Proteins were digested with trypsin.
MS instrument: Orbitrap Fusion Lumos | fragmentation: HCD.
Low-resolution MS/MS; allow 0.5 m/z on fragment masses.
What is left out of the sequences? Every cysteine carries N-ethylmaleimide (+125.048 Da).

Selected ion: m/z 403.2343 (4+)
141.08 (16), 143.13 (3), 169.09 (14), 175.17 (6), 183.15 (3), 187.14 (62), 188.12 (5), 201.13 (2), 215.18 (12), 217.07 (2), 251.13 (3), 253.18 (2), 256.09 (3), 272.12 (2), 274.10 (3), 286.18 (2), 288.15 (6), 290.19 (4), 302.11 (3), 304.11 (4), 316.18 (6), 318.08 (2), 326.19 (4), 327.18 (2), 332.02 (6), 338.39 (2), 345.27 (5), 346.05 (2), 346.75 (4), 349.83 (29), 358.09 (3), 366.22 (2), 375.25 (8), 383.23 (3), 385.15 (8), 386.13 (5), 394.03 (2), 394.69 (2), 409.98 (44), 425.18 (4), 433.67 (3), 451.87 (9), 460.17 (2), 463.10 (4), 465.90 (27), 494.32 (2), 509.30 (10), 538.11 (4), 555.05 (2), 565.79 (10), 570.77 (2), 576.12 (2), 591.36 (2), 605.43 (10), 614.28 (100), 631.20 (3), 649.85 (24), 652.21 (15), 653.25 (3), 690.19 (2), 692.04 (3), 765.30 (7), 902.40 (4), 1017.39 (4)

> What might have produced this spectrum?
TLPAPLDHINLHIR
Posterior probability: 0.99

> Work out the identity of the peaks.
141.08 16 none
143.13 3 none
169.09 14 none
175.17 6 y(1)
183.15 3 none
187.14 62 a(2)
188.12 5 none
201.13 2 none
215.18 12 b(2)
217.07 2 none
251.13 3 none
253.18 2 none
256.09 3 none
272.12 2 none
274.10 3 none
286.18 2 none
288.15 6 y(2)
290.19 4 none
302.11 3 none
304.11 4 none
316.18 6 none
318.08 2 none
326.19 4 none
327.18 2 none
332.02 6 none
338.39 2 none
345.27 5 none
346.05 2 none
346.75 4 none
349.83 29 none
358.09 3 none
366.22 2 none
375.25 8 none
383.23 3 b(4)
385.15 8 none
386.13 5 none
394.03 2 none
394.69 2 none
409.98 44 y(10)^3
425.18 4 y(3)
433.67 3 none
451.87 9 y(7)^2
460.17 2 none
463.10 4 none
465.90 27 y(12)^3
494.32 2 none
509.30 10 y(8)^2
538.11 4 none
555.05 2 none
565.79 10 y(9)^2
570.77 2 none
576.12 2 none
591.36 2 none
605.43 10 y(10)-18^2
614.28 100 y(10)^2
631.20 3 none
649.85 24 y(11)^2
652.21 15 y(5)
653.25 3 y(5)+i
690.19 2 none
692.04 3 none
765.30 7 y(6)
902.40 4 y(7)
1017.39 4 y(8)

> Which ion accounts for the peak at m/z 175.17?
The ion y(1) accounts for m/z 175.17: the last residue (R), charge 1+.

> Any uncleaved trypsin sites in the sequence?
It has none.

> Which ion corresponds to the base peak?
The annotation at m/z 614.28 is y(10)^2, which stands for the last 10 residues (PLDHINLHIR), charge 2+.

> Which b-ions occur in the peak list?
b2 and b4.